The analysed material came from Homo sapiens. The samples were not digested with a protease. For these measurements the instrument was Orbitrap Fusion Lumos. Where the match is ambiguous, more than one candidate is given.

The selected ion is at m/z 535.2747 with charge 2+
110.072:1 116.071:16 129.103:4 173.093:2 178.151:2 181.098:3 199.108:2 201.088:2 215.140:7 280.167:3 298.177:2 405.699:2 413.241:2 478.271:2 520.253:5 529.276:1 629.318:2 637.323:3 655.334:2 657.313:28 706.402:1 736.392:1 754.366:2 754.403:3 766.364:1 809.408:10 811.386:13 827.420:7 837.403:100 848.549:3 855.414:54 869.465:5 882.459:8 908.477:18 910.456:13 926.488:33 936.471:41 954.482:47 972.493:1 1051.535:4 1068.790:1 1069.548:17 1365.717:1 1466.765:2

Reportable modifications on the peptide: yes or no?
Negative.

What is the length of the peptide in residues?
9 residues in total.

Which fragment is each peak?
y1+ = 116.071; y2+ = 215.140; y4+ = 413.241; y6+ = 706.402; y7+ = 869.465; b2+ = 201.088; b4+ = 520.253; b5+ = 657.313; b6+ = 754.366; b7+ = 855.414; b8+ = 954.482; y3-H2O+ = 298.177; b7-H2O+ = 837.403; b8-H2O+ = 936.471; a2+ = 173.093; a5+ = 629.318; a7+ = 827.420; a8+ = 926.488; prec+ = 1069.548; internal PT-H2O = 181.098; internal PT = 199.108; immonium H = 110.072

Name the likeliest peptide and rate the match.
AEYRHPTVP (prob. 99%)

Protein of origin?
Abnormal spindle-like microcephaly-associated protein (ASPM, Q8IZT6), residues 863 to 871.